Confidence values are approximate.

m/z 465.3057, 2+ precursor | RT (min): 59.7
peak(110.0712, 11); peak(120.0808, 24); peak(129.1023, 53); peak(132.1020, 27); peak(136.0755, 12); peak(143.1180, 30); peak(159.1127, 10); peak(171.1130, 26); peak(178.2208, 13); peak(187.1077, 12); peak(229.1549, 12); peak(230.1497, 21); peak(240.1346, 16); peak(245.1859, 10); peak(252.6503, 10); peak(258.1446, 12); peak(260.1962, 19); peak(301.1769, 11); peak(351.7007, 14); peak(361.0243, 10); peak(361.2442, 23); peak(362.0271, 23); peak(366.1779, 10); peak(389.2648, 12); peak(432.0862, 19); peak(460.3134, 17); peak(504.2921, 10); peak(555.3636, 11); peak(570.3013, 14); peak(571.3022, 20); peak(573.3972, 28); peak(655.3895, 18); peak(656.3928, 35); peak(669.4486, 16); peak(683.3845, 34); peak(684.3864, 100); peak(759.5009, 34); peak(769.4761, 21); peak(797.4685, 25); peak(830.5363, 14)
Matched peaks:
132.1020  y1 +L
260.1962  y2 +K
361.2442  y3 +T
460.3134  y4 +V
573.3972  y5 +I
759.5009  y7 +SV
830.5363  y8 +A
171.1130  b2 +VA
258.1446  b3 +S
240.1346  b3-H2O
143.1180  a2
230.1497  a3
Suggested sequence: VASVIVTKL 99%
PTMs: none; Elemental formula: C43H80N10O12; Explained intensity: 32%; Cleavages seen: 8 of 8; Source protein: Signal recognition particle subunit SRP54 (SRP54, P61011); Residues: 242-250; Protein's organism: Homo sapiens; Measured neutral mass: 928.597 Da

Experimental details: Sampled organism(s): Homo sapiens. Experimental condition: extract: HLA-I bound peptides (immunoprecipitation). The peptides were not produced by a protease digestion step. MS/MS on Orbitrap Fusion Lumos, fragmentation by HCD.